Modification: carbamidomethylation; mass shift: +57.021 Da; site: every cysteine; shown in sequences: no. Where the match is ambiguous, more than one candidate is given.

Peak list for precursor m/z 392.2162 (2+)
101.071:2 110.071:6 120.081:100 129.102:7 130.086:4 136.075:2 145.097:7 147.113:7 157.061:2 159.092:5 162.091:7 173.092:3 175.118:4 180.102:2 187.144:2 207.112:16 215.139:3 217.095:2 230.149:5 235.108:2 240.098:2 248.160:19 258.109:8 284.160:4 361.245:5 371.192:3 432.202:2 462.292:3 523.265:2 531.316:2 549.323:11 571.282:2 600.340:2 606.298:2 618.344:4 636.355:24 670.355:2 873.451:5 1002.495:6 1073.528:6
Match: FSSTLTK (high, 99%)
Mods: none | Calculated monoisotopic mass: 782.4174 Da | Intensity explained: 71% | Neutral mass: 782.418 Da | Residues whose order the peaks leave open: none
Assignments:
* 147.11 = y1
* 248.16 = y2
* 361.25 = y3
* 462.29 = y4
* 549.32 = y5
* 636.36 = y6
* 235.11 = b2
* 129.10 = y1-H2O
* 130.09 = y1-NH3
* 230.15 = y2-H2O
* 531.32 = y5-H2O
* 618.34 = y6-H2O
* 217.10 = b2-H2O
* 207.11 = a2
* 187.14 = int. TL-CO
* 215.14 = int. TL
* 120.08 = Imm-F

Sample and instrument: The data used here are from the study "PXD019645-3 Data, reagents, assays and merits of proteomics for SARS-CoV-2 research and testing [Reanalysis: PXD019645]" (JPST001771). The sample: material: cells. The proteins underwent trypsin digestion. MS/MS acquired on Orbitrap Fusion Lumos.